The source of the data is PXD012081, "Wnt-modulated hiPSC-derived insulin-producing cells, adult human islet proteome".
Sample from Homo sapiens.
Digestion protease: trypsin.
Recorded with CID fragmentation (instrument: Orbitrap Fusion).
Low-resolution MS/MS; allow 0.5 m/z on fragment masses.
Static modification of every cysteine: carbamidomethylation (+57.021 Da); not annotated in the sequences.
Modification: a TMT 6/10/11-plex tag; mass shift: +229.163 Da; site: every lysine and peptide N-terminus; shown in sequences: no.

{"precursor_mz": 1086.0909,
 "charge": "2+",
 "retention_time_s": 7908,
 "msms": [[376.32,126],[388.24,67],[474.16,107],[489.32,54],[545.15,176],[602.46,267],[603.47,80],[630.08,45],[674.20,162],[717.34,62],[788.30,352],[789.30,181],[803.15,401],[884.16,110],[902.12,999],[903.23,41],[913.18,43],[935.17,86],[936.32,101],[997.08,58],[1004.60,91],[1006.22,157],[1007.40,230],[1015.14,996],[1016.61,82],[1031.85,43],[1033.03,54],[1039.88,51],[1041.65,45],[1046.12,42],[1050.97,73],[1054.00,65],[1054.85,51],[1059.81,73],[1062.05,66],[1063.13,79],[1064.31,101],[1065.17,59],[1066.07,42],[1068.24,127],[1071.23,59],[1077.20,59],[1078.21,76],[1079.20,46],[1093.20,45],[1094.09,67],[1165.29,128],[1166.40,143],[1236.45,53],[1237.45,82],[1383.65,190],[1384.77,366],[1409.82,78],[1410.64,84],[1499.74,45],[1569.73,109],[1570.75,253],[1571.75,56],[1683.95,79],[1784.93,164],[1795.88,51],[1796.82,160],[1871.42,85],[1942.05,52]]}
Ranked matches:
1) ASPTSDFASPTYDLIK (99%)
Modifications: only the fixed ones
Theoretical neutral mass: 2170.1563 Da
Error: +5.0 ppm
Share of listed intensity explained: 25%
Source protein: CUB and zona pellucida-like domain-containing protein 1 (CUZD1, Q86UP6)
Protein positions: 444-459
Measured neutral mass: 2170.167 Da
Order not shown by the fragments: P3-D6, S9-Y12
Matched peaks: 376.32 is y1+ +K | 489.32 is y2+ +I | 602.46 is y3+ +L | 717.34 is y4+ +D | 1165.29 is y8+ | 1236.45 is y9+ +A | 1383.65 is y10+ +F | 936.32 is y15++ | 388.24 is b2+ +AS | 788.30 is b6+ | 935.17 is b7+ +F | 1006.22 is b8+ +A | 1569.73 is b13+ | 1795.88 is b15+ +LI | 1077.20 is precursor-H2O++ | 603.47 is y3+ 13C | 789.30 is b6+ 13C